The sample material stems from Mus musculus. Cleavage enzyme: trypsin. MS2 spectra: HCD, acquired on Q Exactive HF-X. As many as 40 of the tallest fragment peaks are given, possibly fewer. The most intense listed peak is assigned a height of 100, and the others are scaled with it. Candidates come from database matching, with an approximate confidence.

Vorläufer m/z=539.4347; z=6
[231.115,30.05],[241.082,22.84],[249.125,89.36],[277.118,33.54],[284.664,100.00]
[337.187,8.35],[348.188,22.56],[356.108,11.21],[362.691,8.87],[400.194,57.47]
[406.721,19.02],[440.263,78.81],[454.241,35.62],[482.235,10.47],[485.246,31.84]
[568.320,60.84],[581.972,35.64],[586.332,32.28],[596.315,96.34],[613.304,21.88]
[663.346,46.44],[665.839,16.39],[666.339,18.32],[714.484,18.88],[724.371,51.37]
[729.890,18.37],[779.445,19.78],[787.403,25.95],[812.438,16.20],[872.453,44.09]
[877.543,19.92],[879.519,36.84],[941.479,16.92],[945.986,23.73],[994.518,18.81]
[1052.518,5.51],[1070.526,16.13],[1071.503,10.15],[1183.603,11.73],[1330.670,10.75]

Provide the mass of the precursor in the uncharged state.
Applying (m/z − 1.00728) × 6 yields 3230.565 Da.

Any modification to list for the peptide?
Modifications to report: none.

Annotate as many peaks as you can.
348.188 y4, 485.246 y5 +H, 613.304 y6 +Q, 812.438 y8 +AK, 406.721 y8²⁺, 941.479 y9 +E, 1070.526 y10 +E, 1183.603 y11 +L, 1330.670 y12 +F, 665.839 y12²⁺, 729.890 y13²⁺ +K, 787.403 y14²⁺ +D, 872.453 y16²⁺ +GL, 581.972 y16³⁺, 945.986 y17²⁺ +F, 994.518 y18²⁺ +P, 663.346 y18³⁺, 400.194 b4, 249.125 b5²⁺ +P, 596.315 b6 +V, 724.371 b7 +Q, 362.691 b7²⁺, 1052.518 y10-H2O, 568.320 a6, 277.118 internal FE, 666.339 y12²⁺ M+1

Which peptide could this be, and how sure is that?
GREGPVQFEEDPFGLDKFLEEAKQHGGSK (prob. 99%)

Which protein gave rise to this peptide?
SNW domain-containing protein 1 (Snw1, Q9CSN1), residues 487 to 515.

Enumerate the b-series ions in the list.
b4, b5, b6 and b7.

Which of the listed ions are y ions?
y4, y5, y6, y8, y9, y10, y11, y12, y13, y14, y16, y17 and y18.

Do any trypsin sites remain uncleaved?
The peptide has 3, after R2, K17 and K23.